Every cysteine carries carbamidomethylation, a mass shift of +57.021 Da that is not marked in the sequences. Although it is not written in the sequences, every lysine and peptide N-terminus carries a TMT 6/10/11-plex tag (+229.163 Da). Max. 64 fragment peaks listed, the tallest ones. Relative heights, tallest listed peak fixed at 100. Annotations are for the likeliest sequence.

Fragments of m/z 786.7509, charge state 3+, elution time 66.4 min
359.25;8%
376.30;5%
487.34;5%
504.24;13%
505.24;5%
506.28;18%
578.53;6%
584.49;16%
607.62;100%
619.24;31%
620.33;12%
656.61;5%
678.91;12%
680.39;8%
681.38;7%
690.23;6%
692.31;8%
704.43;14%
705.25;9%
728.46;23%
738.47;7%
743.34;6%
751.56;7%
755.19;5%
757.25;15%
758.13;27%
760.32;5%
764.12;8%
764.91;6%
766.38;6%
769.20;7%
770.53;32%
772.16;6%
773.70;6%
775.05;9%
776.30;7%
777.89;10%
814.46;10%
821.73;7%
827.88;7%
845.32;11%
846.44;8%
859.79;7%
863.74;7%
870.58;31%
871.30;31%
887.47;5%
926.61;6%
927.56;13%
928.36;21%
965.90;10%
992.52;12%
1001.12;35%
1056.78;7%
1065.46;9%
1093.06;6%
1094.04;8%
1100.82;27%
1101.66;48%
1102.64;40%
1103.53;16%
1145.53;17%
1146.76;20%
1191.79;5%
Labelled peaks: none made
Hits: none found
Observed mass: 2357.231 Da

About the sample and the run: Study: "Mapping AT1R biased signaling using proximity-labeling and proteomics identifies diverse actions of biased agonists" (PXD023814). Sample origin: Homo sapiens. The sample: material: cells (streptavidin-enriched proximity-labeled proteins); genotype: doxycycline-inducible AT1R-APEX overexpression; extract: biotin-streptavidin enrichment; method: TMT multiplexed labeling, Orbitrap. The proteins underwent trypsin digestion. MS/MS fragmentation: CID. Low-resolution MS/MS; allow 0.5 m/z on fragment masses.